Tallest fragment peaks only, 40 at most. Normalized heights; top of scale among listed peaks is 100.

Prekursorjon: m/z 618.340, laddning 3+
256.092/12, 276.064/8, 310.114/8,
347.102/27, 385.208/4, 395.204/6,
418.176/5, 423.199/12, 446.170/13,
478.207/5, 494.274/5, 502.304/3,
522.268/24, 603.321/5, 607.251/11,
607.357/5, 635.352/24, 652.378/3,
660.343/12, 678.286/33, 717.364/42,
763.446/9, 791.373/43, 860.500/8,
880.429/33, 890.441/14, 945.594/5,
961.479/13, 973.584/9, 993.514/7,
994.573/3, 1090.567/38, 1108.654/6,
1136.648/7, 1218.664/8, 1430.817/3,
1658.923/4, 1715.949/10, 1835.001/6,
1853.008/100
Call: HGDIVLKPLYGGGGSGVAR, near certain
Chemical formula: C82H133N25O24
Monoisotopic mass: 1851.9955 Da
Intensity explained: 67%
Bond coverage: 12 of 18
Organism: Caulobacter vibrioides
Observed mass: 1851.998 Da
Labelled peaks:
310.11	b3
385.21	internal GDIV
395.20	a4
423.20	b4
494.27	a5
502.30	internal KPLY
522.27	b5
603.32	y7
607.36	a6
635.35	b6
660.34	y8
717.36	y9
763.45	b7
860.50	b8
880.43	y10
945.59	a9
973.58	b9
993.51	y11
1090.57	y12
1108.65	a10
1136.65	b10
1218.66	y13
1430.82	y15
1658.92	y17
1715.95	y18
1853.01	precursor
Probable second peptide in the scan: DC(cam)AVIAEMDGR (2+, m/z 618.77): b2 276.06, b3 347.10, b4 446.17, y4 478.21, y5 607.25, y6 678.29, y7 791.37, y8 890.44, y9 961.48

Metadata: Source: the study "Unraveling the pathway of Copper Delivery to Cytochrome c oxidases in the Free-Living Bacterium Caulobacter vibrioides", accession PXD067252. This sample is of Caulobacter vibrioides NA1000 origin. Experimental condition: strain: NA1000; material: whole cells. Protease for the digest: trypsin. Which instrument? timsTOF Pro.